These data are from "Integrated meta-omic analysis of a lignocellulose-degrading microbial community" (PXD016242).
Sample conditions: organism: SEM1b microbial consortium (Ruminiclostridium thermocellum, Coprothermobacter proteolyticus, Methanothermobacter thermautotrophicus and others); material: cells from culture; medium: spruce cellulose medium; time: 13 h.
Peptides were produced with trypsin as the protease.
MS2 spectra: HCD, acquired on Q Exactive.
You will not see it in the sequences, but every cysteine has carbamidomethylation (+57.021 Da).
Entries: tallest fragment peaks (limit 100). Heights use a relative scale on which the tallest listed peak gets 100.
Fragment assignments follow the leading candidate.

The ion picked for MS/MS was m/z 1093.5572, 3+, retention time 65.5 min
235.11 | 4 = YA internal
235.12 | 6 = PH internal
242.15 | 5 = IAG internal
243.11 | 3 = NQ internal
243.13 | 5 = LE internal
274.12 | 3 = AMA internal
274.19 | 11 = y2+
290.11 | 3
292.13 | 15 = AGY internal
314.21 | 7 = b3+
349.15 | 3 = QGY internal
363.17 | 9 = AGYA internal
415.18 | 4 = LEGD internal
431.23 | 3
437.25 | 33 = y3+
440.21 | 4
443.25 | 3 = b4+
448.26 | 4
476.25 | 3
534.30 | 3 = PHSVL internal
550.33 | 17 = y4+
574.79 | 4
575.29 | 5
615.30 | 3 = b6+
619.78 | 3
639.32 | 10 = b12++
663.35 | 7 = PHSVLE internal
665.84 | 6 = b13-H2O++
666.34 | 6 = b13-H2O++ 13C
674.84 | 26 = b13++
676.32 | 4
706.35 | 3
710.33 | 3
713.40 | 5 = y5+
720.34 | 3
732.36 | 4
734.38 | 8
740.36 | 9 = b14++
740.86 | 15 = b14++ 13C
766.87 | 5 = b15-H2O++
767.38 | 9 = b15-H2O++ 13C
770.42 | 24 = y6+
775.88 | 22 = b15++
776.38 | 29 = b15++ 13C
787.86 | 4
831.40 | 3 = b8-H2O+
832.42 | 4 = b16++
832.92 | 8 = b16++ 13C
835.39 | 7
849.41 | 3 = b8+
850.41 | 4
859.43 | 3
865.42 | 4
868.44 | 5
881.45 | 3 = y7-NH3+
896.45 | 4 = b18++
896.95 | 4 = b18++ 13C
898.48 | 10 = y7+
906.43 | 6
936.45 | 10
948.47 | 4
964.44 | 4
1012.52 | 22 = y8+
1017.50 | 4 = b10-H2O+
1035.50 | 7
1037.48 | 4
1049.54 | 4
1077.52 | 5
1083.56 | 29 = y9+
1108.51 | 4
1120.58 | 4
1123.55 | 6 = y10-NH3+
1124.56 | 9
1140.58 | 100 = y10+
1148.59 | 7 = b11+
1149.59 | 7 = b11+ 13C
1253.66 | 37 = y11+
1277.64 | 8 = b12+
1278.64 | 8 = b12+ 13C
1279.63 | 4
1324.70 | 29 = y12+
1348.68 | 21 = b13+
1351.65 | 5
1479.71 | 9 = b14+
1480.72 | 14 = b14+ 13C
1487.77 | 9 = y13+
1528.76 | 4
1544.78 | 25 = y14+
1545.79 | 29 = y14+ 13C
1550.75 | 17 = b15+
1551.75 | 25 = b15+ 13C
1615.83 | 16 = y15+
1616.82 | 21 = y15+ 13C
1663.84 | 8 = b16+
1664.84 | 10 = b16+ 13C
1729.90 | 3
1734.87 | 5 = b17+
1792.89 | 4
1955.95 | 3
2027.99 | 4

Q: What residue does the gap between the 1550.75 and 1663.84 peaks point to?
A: The spacing of 113.09 matches leucine or isoleucine (L/I), whose residue mass is 113.08.

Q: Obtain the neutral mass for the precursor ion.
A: (m/z − 1.00728) × 3 = 3277.650 Da.

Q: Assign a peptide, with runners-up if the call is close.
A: SILEGDPHSVLEAMAIAGYAIGANQGYIYVR (prob. 0.99)

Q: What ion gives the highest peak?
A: m/z 1140.58 is assigned as y10+, that is, the last 10 residues (GANQGYIYVR), charge 1+.

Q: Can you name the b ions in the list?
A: b3, b4, b6, b8, b11, b12, b13, b14, b15, b16, b17 and b18.

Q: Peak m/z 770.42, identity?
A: The peak at m/z 770.42 comes from y6+, that is, the last 6 residues (GYIYVR), charge 1+.

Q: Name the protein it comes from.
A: NADH-quinone oxidoreductase subunit F 2 (nuoF2, L7VN90, Thermoclostridium stercorarium), residues 206 to 236.